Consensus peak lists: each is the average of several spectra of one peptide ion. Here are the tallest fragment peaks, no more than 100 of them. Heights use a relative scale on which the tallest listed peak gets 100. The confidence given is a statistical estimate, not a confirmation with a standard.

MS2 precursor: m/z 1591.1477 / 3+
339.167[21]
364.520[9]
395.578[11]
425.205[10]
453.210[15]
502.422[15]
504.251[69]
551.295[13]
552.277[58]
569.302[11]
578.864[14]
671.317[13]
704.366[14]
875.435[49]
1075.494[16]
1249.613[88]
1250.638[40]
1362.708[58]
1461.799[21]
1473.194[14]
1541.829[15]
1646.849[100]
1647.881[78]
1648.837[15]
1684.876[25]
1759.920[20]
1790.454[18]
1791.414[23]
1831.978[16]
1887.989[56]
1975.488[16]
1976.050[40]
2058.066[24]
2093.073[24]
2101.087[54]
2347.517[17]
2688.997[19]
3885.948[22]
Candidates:
1) QVQN[Deamidated]VSYGTIVN[Deamidated]VRPVQIQGGDDSN[Deamidated]VIGAIGGAVLGGFLGNTVGGGTGR, probable
Modifications: deamidation on N4, deamidation on N12 and deamidation on N25
Molecular formula: C205H332N60O71
Theoretical neutral mass: 4770.4213 Da
Matched intensity: 59%
Bond coverage: 12 of 48
Annotation: y19 1646.849, y14 1249.613, y6 504.251, y15 1362.708, b5-H2O 552.277, y22 1887.989, y10 875.435, y43^2 2058.066, y44-NH3^2 2093.073, y38^2 1791.414, y16 1461.799, b3-NH3 339.167, y20 1759.920, b36^2 1790.454, y39-H2O^2 1831.978, b4-H2O 453.210, y8 704.366

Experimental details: The sample was sourced from Escherichia coli. Peptides were fragmented with HCD.